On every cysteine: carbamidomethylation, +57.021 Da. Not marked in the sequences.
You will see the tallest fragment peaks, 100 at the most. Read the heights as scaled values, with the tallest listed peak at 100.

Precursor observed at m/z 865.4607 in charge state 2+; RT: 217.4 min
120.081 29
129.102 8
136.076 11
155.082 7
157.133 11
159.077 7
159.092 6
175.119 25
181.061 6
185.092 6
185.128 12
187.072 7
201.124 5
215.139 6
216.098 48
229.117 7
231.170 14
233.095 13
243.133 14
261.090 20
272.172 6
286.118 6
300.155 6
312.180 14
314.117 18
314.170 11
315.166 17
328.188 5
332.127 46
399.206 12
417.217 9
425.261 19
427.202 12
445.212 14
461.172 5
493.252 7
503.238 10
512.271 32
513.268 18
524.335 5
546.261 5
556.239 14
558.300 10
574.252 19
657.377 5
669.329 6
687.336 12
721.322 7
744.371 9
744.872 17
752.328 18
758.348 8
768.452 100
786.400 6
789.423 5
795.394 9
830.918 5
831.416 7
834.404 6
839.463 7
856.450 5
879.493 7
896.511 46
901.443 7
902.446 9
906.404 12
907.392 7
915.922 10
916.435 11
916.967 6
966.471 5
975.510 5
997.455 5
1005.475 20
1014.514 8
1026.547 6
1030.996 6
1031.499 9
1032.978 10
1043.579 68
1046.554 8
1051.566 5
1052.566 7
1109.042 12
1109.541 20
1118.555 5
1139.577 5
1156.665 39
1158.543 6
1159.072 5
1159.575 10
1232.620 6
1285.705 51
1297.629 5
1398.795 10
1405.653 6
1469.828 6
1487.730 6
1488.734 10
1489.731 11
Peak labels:
| m/z | ion |
|---|---|
| 120.081 | imm F |
| 157.133 | internal AI-CO |
| 175.119 | y1 |
| 185.128 | internal AI |
| 215.139 | internal IE-CO |
| 233.095 | a2 |
| 243.133 | internal IE |
| 261.090 | b2 |
| 312.180 | y2 |
| 314.117 | b3-H2O |
| 314.170 | internal AIE |
| 332.127 | b3 |
| 417.217 | a4 |
| 425.261 | y3 |
| 427.202 | b4-H2O |
| 445.212 | b4 |
| 524.335 | y4 |
| 546.261 | a5 |
| 556.239 | b5-H2O |
| 574.252 | b5 |
| 669.329 | b6-H2O |
| 687.336 | b6 |
| 768.452 | y6 |
| 834.404 | b7 |
| 856.450 | p-H2O^2 |
| 896.511 | y7 |
| 1026.547 | y8-NH3 |
| 1043.579 | y8 |
| 1156.665 | y9 |
| 1285.705 | y10 |
| 1398.795 | y11 |
| 1469.828 | y12 |
What it could be: {"EMAIELFQPFVIHR": "99%"}
Modified residues: none | Elemental formula: C81H124N20O20S | Explained intensity: 52% | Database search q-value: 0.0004 | Neutral mass: 1728.907 Da

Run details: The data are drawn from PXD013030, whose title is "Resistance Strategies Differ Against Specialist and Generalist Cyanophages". Protease for the digest: trypsin. For these measurements the instrument was Q Exactive and fragmentation was done by HCD.